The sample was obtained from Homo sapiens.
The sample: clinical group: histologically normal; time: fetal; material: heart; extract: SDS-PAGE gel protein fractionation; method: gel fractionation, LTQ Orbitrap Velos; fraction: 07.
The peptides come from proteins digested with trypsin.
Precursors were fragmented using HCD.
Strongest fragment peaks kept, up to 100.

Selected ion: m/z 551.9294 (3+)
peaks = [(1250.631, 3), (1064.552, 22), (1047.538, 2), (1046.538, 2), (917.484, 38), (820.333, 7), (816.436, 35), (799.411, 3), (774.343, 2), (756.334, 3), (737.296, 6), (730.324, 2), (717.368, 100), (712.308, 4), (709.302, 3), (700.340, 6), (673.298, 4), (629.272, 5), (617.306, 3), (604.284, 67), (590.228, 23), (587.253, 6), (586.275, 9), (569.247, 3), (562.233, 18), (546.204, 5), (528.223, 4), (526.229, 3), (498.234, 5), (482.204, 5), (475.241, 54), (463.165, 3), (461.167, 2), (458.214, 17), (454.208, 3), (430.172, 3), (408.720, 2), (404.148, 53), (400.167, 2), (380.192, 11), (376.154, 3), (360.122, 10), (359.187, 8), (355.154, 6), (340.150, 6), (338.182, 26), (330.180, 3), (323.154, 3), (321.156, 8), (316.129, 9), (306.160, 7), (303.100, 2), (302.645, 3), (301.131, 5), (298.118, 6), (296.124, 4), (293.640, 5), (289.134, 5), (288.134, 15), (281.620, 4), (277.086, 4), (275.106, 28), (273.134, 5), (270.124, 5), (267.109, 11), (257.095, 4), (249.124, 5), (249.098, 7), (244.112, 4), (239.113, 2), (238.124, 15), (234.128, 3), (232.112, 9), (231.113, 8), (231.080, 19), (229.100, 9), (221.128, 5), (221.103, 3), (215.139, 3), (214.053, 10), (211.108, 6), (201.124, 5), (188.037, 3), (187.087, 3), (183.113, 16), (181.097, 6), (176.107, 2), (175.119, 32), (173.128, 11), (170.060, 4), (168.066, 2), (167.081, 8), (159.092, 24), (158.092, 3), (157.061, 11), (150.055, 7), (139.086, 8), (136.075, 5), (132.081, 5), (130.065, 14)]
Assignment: [Acetyl]-TMEWFTVLEHYR [99%]
Chemical formula: C77H108N18O21S | Monoisotopic mass: 1652.7657 Da | Mass error: +0.4 ppm | Cleavages seen: 10 of 11 | Measured neutral mass: 1652.766 Da
Peak labels: 175.119 y(1)+, 338.182 y(2)+, 475.241 y(3)+, 238.124 y(3)++, 604.284 y(4)+, 302.645 y(4)++, 717.368 y(5)+, 359.187 y(5)++, 816.436 y(6)+, 408.720 y(6)++, 917.484 y(7)+, 1064.552 y(8)+, 1250.631 y(9)+, 275.106 b(2)+, 404.148 b(3)+, 590.228 b(4)+, 737.296 b(5)+, 158.092 y(1)-NH3+, 321.156 y(2)-NH3+, 458.214 y(3)-NH3+, 586.275 y(4)-H2O+, 587.253 y(4)-NH3+, 293.640 y(4)-H2O++, 700.340 y(5)-NH3+, 799.411 y(6)-NH3+, 1046.538 y(8)-H2O+, 617.306 y(9)-NH3++, 257.095 b(2)-H2O+, 820.333 b(6)-H2O+, 376.154 a(3)+, 562.233 a(4)+, 709.302 a(5)+, 173.128 internal-TV-CO, 183.113 internal-TV-H2O, 201.124 internal-TV, 221.128 internal-FT-CO, 231.113 internal-FT-H2O, 239.113 internal-EH-CO, 249.098 internal-EH-H2O, 249.124 internal-FT, 267.109 internal-EH, 273.134 internal-HY-CO, 288.134 internal-EW-CO, 298.118 internal-EW-H2O, 301.131 internal-HY, 316.129 internal-EW, 380.192 internal-LEH, 430.172 internal-EHY, 136.075 immonium Y, 159.092 immonium W, 1047.538 y(8)-H2O+ 13C